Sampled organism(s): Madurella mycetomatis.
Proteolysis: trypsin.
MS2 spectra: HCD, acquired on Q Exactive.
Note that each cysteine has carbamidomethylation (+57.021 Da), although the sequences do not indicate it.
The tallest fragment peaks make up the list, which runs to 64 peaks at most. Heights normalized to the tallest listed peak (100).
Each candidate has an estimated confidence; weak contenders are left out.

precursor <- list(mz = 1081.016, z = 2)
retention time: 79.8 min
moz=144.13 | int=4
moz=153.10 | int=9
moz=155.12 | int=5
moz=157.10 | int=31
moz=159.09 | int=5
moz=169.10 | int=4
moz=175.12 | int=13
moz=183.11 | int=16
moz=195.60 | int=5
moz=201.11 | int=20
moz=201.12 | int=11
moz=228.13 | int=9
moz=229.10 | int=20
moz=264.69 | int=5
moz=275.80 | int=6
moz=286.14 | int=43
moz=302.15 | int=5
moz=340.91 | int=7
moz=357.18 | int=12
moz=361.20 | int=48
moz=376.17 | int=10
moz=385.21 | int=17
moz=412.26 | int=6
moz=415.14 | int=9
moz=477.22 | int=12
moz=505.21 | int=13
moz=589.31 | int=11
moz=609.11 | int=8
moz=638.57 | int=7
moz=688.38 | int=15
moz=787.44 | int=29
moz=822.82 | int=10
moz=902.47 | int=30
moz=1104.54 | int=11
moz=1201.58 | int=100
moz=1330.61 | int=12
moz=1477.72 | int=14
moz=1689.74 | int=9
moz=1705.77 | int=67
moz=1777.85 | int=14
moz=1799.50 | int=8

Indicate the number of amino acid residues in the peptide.
A total of 19 residues.

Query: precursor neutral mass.
From (m/z − 1.00728) × 2 we get 2160.017 Da.

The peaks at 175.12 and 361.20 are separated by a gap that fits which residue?
Between the peaks lies a gap of 186.08, matching tryptophan (W), for which the residue mass is 186.08.

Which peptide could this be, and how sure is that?
GVEVAPMFEPSDDVVVEWR - very high, 99%

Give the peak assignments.
b2 (157.10), imm. W (159.09), int AP (169.10), y1 (175.12), int PM-28 (201.11), int PM (229.10), b3 (286.14), y2 (361.20), int PMF (376.17), b4 (385.21), int PSDD (415.14), int PMFE (505.21), y4 (589.31), y5 (688.38), y6 (787.44), y7 (902.47), y9 (1104.54), y10 (1201.58), y14 (1705.77)

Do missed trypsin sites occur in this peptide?
No site was missed.

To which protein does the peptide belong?
Uracil catabolism protein 4 (MMYC01_209440, A0A175VRQ6), residues 470 to 488.

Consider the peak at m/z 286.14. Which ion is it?
The ion at m/z 286.14 is b3, corresponding to the first 3 residues (GVE), charge 1+.

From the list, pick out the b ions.
b2, b3 and b4.